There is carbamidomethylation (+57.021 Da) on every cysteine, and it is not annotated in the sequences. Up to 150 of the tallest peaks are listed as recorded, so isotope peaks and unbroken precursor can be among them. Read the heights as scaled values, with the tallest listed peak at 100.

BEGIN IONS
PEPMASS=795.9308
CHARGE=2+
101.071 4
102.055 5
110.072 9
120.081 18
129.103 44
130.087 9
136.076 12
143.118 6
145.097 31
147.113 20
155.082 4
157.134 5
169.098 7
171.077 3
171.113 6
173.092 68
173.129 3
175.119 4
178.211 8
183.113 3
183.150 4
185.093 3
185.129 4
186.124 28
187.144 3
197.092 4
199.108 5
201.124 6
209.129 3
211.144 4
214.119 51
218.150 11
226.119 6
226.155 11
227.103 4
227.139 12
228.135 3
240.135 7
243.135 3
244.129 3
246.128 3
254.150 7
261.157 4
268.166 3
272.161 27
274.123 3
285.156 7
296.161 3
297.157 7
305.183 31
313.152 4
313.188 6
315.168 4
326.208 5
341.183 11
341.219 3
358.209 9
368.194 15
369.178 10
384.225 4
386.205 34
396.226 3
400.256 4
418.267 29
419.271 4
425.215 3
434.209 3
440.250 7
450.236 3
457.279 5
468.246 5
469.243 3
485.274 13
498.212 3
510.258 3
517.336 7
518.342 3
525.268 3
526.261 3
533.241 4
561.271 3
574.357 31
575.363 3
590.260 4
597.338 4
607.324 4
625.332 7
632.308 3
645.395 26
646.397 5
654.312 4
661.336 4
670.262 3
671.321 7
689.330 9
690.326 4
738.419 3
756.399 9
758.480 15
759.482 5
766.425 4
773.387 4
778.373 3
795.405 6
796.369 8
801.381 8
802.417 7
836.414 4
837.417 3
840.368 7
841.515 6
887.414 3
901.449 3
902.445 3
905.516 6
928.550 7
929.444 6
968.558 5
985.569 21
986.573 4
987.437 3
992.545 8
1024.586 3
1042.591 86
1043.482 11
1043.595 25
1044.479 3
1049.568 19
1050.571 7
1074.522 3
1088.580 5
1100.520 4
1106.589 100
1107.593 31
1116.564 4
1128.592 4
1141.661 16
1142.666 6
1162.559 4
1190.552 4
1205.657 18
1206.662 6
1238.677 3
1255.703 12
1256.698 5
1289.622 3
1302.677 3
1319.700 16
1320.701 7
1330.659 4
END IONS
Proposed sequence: TAVNVGGSM[Oxidation]LAGVISAK (0.99)
Modifications: oxidation on M9
Theoretical neutral mass: 1589.8447 Da
Error: +1.5 ppm
Matched intensity: 71%
Bonds covered: 15 of 16
Measured neutral mass: 1589.847 Da
Residues whose order the peaks leave open: T1-A2
Peak assignments: y1-H2O = 129.103 | y1-NH3 = 130.087 | internal AV-CO = 143.118 | a2 = 145.097 | y1 = 147.113 | b2-H2O = 155.082 | internal LA-CO = 157.134 | internal AV = 171.113 | b2 = 173.092 | internal LA = 185.129 | internal VN-CO = 186.124 | y2-NH3 = 201.124 | internal VN = 214.119 | y2 = 218.150 | internal AGV = 228.135 | b3-H2O = 254.150 | b3 = 272.161 | internal AVN = 285.156 | y3 = 305.183 | internal VNV = 313.188 | internal LAGV = 341.219 | a4 = 358.209 | b4-H2O = 368.194 | b4-NH3 = 369.178 | internal AVNV = 384.225 | b4 = 386.205 | y4-H2O = 400.256 | y4 = 418.267 | y4 iso1 = 419.271 | a5 = 457.279 | b5-NH3 = 468.246 | b5-NH3 iso1 = 469.243 | b5 = 485.274 | y5 = 517.336 | y5 iso1 = 518.342 | y6 = 574.357 | y6 iso1 = 575.363 | y7 = 645.395 | y7 iso1 = 646.397 | y8 = 758.480 | y8 iso1 = 759.482 | y9-CH4SO = 841.515 | y9 = 905.516 | y10-CH4SO = 928.550 | b10-NH3 = 929.444 | y11-CH4SO = 985.569 | y11-CH4SO iso1 = 986.573 | y10 = 992.545 | y12-CH4SO = 1042.591 | y12-CH4SO iso1 = 1043.595 | y11 = 1049.568 | y11 iso1 = 1050.571 | b12 = 1074.522 | y12-H2O = 1088.580 | y12 = 1106.589 | y12 iso1 = 1107.593 | y13-CH4SO = 1141.661 | y13-CH4SO iso1 = 1142.666 | y13 = 1205.657 | y13 iso1 = 1206.662 | y14-CH4SO = 1255.703 | y14-CH4SO iso1 = 1256.698 | y14-NH3 = 1302.677 | y14 = 1319.700 | y14 iso1 = 1320.701

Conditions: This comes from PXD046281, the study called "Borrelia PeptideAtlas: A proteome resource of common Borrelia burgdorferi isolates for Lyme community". The sample was sourced from Borreliella burgdorferi. Sample conditions: run type: fraction series; strain: B31-5A4; extract: total proteome, high pH reversed-phase fractionation; fraction: fraction 14.